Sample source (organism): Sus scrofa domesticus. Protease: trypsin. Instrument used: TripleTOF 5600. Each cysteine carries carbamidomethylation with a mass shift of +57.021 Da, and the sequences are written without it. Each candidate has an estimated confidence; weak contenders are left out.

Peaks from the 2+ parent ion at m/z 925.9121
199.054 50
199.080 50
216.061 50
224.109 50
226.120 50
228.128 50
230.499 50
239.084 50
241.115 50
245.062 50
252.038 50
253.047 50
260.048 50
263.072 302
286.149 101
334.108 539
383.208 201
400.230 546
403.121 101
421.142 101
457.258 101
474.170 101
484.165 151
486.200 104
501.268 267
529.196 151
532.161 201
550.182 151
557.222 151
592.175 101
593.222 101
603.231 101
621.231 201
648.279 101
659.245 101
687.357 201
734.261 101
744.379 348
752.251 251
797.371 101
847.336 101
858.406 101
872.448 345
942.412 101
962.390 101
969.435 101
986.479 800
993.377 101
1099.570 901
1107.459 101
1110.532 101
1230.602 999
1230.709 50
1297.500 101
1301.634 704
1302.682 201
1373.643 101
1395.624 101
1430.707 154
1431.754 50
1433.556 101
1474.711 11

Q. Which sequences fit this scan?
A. M(ox)DASEAMINQGWTPQR, probability 99%

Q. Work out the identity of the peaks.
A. 1230.602 y10+ | 1099.570 y9+ | 986.479 y8+ | 1301.634 y11+ | 400.230 y3+ | 334.108 b3+ | 744.379 y6+ | 872.448 y7+ | 263.072 b2+ | 752.251 b7+ | 383.208 y3-NH3+ | 532.161 b5-H2O+ | 621.231 b6+ | 687.357 y5+ | 1430.707 y12+ | 550.182 b5+ | 557.222 b6-CH4SO+ | 286.149 y2-NH3+ | 403.121 b4-H2O+ | 421.142 b4+ | 593.222 a6+ | 734.261 b7-H2O+ | 847.336 b8-H2O+ | 969.435 y8-NH3+ | 1107.459 b10+ | 1433.556 b13-H2O+ | 226.120 internal PQ | 245.062 b2-H2O+

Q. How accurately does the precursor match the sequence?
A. The m/z should be 925.9116 in theory, so the error is +0.5 ppm.

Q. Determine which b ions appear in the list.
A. b2, b3, b4, b5, b6, b7 and b10.

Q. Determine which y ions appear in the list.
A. y3, y5, y6, y7, y8, y9, y10, y11 and y12.